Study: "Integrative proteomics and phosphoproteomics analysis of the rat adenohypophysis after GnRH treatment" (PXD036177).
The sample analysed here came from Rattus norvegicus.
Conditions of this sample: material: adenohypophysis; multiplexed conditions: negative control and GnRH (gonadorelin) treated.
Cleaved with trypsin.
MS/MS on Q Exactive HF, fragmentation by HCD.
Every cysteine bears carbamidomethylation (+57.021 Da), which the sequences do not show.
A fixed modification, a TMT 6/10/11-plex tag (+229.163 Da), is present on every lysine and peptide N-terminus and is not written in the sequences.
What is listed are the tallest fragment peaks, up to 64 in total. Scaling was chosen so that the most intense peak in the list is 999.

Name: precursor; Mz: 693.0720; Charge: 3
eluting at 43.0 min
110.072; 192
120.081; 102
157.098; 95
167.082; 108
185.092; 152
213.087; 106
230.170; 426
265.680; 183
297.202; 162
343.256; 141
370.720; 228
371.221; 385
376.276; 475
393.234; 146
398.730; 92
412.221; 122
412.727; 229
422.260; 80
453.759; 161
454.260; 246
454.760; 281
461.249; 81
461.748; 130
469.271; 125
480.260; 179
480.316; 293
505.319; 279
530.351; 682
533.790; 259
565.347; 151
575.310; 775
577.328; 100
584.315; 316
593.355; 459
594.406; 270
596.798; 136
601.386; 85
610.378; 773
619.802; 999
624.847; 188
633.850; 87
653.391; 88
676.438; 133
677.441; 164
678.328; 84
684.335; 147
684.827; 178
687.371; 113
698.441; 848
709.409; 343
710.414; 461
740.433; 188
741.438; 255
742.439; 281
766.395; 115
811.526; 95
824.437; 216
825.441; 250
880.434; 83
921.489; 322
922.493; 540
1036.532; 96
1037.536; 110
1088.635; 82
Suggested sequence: LDQTHLETVIPAPGK
ID confidence: near certain, 99%
Chemical formula: C88[13C]8H159N21[15N]2O27 | Cleavages seen: 10 of 14 | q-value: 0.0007 | Protein's organism: Rattus norvegicus | Observed mass: 2076.194 Da
Ions assigned: y5 = 698.441; b8-H2O^2+ = 575.310; y3 = 530.351; y1 = 376.276; tag ion = 230.170; b8^2+ = 584.315; b7^2+ = 533.790; b5^2+ = 412.727; imm. H = 110.072; b9-H2O^2+ = 624.847; y3^2+ = 265.680; int(QTHL) = 480.260; b1 = 343.256; b6^2+ = 469.271; y6 = 811.526; b9^2+ = 633.850; y4 = 601.386